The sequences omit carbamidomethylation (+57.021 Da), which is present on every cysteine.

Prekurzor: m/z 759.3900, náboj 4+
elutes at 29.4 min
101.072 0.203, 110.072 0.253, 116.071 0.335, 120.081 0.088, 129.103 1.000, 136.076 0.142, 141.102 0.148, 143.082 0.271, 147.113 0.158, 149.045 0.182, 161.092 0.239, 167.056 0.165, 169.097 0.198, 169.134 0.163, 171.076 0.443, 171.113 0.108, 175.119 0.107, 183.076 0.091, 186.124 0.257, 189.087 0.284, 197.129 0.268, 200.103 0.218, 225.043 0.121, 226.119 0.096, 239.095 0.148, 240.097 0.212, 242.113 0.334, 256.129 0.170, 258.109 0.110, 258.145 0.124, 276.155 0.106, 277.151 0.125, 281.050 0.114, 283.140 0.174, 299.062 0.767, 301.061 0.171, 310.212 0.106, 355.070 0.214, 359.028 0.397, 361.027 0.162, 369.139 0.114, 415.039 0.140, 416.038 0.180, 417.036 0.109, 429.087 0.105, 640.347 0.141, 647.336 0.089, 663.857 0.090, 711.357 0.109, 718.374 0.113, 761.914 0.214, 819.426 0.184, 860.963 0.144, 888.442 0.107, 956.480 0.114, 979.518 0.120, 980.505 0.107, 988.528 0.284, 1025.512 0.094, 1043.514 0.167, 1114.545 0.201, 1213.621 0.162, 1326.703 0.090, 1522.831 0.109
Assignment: STAQQ(deam)ELDGKPASPTPVIVASHTANKEEK - 45%; STAQ(deam)QELDGKPASPTPVIVASHTANKEEK - 35%; STAQQELDGKPASPTPVIVASHTANKEEK with an M+1 precursor - 15%
Taxon: Homo sapiens; Neutral mass: 3033.531 Da
Labelled peaks, assuming the first:
m/z 147.113: y1
m/z 276.155: y2
m/z 647.336: y5
m/z 718.374: y6
m/z 819.426: y7
m/z 956.480: y8
m/z 1043.514: y9
m/z 1114.545: y10
m/z 1213.621: y11
m/z 1326.703: y12
m/z 663.857: y12 2+
m/z 1522.831: y14
m/z 761.914: y14 2+
m/z 860.963: y16 2+
m/z 988.528: y19 2+
m/z 189.087: b2
m/z 129.103: y1-H2O
m/z 258.145: y2-H2O
m/z 1025.512: y9-H2O
m/z 979.518: y19-H2O 2+
m/z 171.076: b2-H2O
m/z 242.113: b3-H2O
m/z 161.092: a2
m/z 256.129: internal PAS
m/z 310.212: internal PVI
m/z 101.072: imm Q
m/z 110.072: imm H

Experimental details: Sample organism: Homo sapiens. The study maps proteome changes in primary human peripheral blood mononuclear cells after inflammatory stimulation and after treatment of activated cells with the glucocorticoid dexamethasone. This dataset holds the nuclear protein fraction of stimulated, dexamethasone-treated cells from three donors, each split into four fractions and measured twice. Conditions of this sample: material: peripheral blood mononuclear cells; treatment: inflammatory stimulation plus dexamethasone; extract: nuclear proteins; method: Q Exactive LC-MS/MS. Peptides were produced with trypsin as the protease. The experiment used HCD for fragmentation.